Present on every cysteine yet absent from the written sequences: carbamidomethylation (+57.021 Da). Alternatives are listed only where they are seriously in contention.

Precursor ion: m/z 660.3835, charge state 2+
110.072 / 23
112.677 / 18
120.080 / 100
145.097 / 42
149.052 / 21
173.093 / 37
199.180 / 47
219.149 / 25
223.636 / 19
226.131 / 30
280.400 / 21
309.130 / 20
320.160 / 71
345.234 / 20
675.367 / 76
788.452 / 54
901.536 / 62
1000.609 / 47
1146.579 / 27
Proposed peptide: TAFVLISLQEAK
P(correct): 90%
Formula: C61H102N14O18
Calculated monoisotopic mass: 1318.7497 Da
Intensity explained: 64%
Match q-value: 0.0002
From protein: Complement C3 (C3, P01024)
Organism: Homo sapiens
Precursor neutral mass: 1318.752 Da
Cleavage: one end was not made by the enzyme
Order taken from the database: T1-A2, S7-K12
Ions assigned:
m/z 120.080: F immonium
m/z 145.097: a(2)+
m/z 173.093: b(2)+
m/z 320.160: b(3)+
m/z 675.367: y(6)+
m/z 788.452: y(7)+
m/z 901.536: y(8)+
m/z 1000.609: y(9)+

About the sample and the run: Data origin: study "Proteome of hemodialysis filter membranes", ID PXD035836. organism=Homo sapiens. Recorded for this sample: material: hemodialysis membrane eluate; clinical group: end stage renal disease; treatment: hemodialysis; extract: chaotropic buffer elution; time: day 9; method: Orbitrap Exploris 480 with FAIMS. The protein sample was treated with trypsin for digestion. Fragmentation was done with HCD.